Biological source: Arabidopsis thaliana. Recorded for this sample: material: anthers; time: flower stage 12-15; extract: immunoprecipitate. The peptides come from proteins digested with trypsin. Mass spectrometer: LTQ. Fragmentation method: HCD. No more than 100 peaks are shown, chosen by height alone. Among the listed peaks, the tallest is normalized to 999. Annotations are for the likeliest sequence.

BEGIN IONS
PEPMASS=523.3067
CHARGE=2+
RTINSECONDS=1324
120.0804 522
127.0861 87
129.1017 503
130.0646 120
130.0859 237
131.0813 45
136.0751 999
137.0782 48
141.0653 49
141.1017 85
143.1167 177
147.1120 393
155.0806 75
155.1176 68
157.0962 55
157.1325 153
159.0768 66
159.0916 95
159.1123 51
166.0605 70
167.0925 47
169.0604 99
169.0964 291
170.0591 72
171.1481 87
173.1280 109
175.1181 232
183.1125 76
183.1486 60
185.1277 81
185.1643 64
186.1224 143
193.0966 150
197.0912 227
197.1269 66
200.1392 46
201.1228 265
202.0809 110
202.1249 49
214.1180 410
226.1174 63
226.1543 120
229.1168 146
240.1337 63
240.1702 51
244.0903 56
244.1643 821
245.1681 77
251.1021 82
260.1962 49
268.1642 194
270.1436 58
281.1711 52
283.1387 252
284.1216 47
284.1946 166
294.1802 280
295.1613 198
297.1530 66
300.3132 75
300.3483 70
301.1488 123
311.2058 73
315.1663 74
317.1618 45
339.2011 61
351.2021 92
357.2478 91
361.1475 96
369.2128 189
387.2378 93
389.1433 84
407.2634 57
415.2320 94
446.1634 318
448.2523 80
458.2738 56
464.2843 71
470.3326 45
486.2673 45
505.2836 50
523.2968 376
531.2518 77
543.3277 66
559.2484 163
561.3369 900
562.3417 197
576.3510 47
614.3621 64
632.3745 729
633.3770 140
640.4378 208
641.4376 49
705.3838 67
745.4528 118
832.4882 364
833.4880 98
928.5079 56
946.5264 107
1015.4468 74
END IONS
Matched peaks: [(147.1120, "y1 +K"), (294.1802, "y2 +F"), (407.2634, "y3 +L"), (464.2843, "y4 +G"), (561.3369, "y5 +P"), (281.1711, "y5(2+)"), (632.3745, "y6 +A"), (745.4528, "y7 +I"), (832.4882, "y8 +S"), (946.5264, "y9 +N"), (214.1180, "b2 +VN"), (301.1488, "b3 +S"), (129.1017, "y1-H2O"), (130.0859, "y1-NH3"), (197.0912, "b2-NH3"), (283.1387, "b3-H2O"), (284.1216, "b3-NH3"), (186.1224, "a2"), (226.1174, "int(APG)"), (268.1642, "int(PGL)"), (297.1530, "int(NSI-H2O)"), (315.1663, "int(NSI)"), (339.2011, "int(IAPG)"), (369.2128, "int(SIAP)"), (415.2320, "int(PGLF)"), (120.0804, "F immonium"), (562.3417, "y5 iso1"), (633.3770, "y6 iso1"), (833.4880, "y8 iso1")]
Likeliest peptide: VNSIAPGLFK
Reliability: 0.70
Close rivals: VNSIAPGIFK [0.25]
These differ only by I and L, which have the same mass.
Neutral mass: 1044.599 Da